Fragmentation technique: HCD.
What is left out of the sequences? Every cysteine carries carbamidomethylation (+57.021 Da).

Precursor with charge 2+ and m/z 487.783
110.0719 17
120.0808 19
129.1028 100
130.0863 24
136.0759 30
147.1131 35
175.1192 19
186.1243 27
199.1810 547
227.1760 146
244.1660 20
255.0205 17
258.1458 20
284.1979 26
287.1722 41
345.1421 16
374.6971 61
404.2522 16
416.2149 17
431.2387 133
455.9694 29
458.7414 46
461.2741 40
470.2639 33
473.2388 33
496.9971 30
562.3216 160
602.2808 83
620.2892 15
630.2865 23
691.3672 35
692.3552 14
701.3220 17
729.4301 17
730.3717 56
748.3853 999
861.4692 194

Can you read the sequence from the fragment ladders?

Precursor at m/z 487.783 and 2+, hence neutral mass 973.551 Da.

The y ions, taken from the C-terminus, build up from water plus a proton (19.018):
y1 147.1131: +128.0953 = K
y3 404.2522: +257.1391 = a gap that could be E + K, or R + T
y4 461.2741: +57.0219 = G
y5 562.3216: +101.0475 = T
y6 691.3672: +129.0456 = E
y7 748.3853: +57.0181 = G
y8 861.4692: +113.0839 = L/I
The gap from the last y ion to the whole peptide (MH+) is 113.09, which corresponds to L/I

We read the b series from the N-terminus, starting from a proton (1.007):
b2 227.1760: +226.1687 = tentatively L/I + L/I
b3 284.1979: +57.0219 = G

These steps get as far as LLGETG[257.1391 Da]K, leaving the gaps open. I and L are not distinguished.

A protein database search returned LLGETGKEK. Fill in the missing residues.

KE weighs 257.138, for the gap of 257.1391.
Whole peptide: calculated 973.544 Da, measured 973.551.

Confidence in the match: almost certain, 99%
Peak identities: 147.11 (y1); 404.25 (y3); 461.27 (y4); 562.32 (y5); 691.37 (y6); 748.39 (y7); 374.70 (y7²⁺); 861.47 (y8); 431.24 (y8²⁺); 227.18 (b2); 284.20 (b3); 129.10 (y1-H2O); 130.09 (y1-NH3); 258.15 (y2-H2O); 730.37 (y7-H2O); 199.18 (a2); 186.12 (int. GK); 287.17 (int. TGK); 345.14 (int. GETG); 416.21 (int. ETGK)